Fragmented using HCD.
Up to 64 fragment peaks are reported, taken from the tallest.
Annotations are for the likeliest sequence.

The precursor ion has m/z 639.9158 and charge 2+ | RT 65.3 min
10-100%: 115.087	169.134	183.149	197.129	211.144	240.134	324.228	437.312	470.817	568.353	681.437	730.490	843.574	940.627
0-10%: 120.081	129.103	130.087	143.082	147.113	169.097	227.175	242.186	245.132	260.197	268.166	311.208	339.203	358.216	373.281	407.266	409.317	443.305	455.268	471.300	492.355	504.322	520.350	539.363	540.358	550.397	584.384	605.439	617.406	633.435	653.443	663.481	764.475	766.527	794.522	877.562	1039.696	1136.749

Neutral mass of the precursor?
1277.817 Da, obtained as 2 × (m/z − 1.00728).

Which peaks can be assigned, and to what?
147.113 = y1 +K; 260.197 = y2 +L; 373.281 = y3 +I; 504.322 = y4 +M; 617.406 = y5 +L; 730.490 = y6 +L; 843.574 = y7 +L; 940.627 = y8 +P; 470.817 = y8++; 1039.696 = y9 +V; 520.350 = y9++; 1136.749 = y10 +P; 143.082 = b2 +AA; 240.134 = b3 +P; 339.203 = b4 +V; 129.103 = y1-H2O; 130.087 = y1-NH3; 242.186 = y2-H2O; 115.087 = a2; 311.208 = a4; 169.097 = int. AP; 169.134 = int. PV-CO; 183.149 = int. PL-CO; 197.129 = int. PV; 211.144 = int. PL; 227.175 = int. LL; 245.132 = int. LM; 268.166 = int. APV; 324.228 = int. PLL; 358.216 = int. LLM; 407.266 = int. PVPL; 437.312 = int. PLLL; 471.300 = int. LLLM; 568.353 = int. PLLLM; 633.435 = int. PVPLLL; 681.437 = int. PLLLMI

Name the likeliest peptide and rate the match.
AAPVPLLLMILK - 99%

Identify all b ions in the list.
b2, b3 and b4.

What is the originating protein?
Metalloendopeptidase OMA1, mitochondrial (OMA1, Q96E52), residues 144 to 155.

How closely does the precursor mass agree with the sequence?
The error is +2.0 ppm relative to the theoretical m/z of 639.9145.